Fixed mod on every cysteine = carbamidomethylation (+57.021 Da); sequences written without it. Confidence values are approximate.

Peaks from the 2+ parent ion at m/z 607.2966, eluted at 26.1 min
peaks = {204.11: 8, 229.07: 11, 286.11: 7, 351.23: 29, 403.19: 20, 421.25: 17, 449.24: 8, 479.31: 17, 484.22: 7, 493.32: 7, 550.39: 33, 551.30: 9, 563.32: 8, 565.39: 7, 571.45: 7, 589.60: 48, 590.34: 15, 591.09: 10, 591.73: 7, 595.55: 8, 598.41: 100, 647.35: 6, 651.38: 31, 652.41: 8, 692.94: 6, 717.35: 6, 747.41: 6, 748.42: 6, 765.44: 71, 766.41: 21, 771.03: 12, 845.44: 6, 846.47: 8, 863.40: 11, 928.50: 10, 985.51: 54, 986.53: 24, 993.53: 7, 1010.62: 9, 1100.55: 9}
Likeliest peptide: LN(+0.98)GYNTAQFGK
Estimated confidence: 0.98
Bonds covered: 9 of 10
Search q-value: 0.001
Taxon: Mycobacterium tuberculosis
Observed mass: 1212.579 Da
Order not shown by the fragments: G10-K11
Peak assignments:
204.11 → y2 +GK
351.23 → y3 +F
479.31 → y4 +Q
550.39 → y5 +A
651.38 → y6 +T
765.44 → y7 +N
928.50 → y8 +Y
985.51 → y9 +G
493.32 → y9 2+
1100.55 → y10 +N(+0.98)
229.07 → b2 +LN(+0.98)
286.11 → b3 +G
449.24 → b4 +Y
563.32 → b5 +N
863.40 → b8 +TAQ
1010.62 → b9 +F
747.41 → y7-H2O
748.42 → y7-NH3
484.22 → y9-H2O 2+
647.35 → b6-NH3
717.35 → b7-H2O
845.44 → b8-H2O
846.47 → b8-NH3
993.53 → b9-NH3
421.25 → a4
598.41 → precursor-H2O 2+
551.30 → y5 M+1
652.41 → y6 M+1
766.41 → y7 M+1
986.53 → y9 M+1

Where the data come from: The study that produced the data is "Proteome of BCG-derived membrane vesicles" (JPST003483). The sample was prepared from Mycobacterium tuberculosis variant bovis BCG. Sample details: strain: BCG; material: membrane vesicles; extract: SDS-PAGE in-gel tryptic digest. Cleavage enzyme: trypsin. The instrument was LTQ Orbitrap Velos Pro. MS2 resolution: low (0.5 m/z tolerance).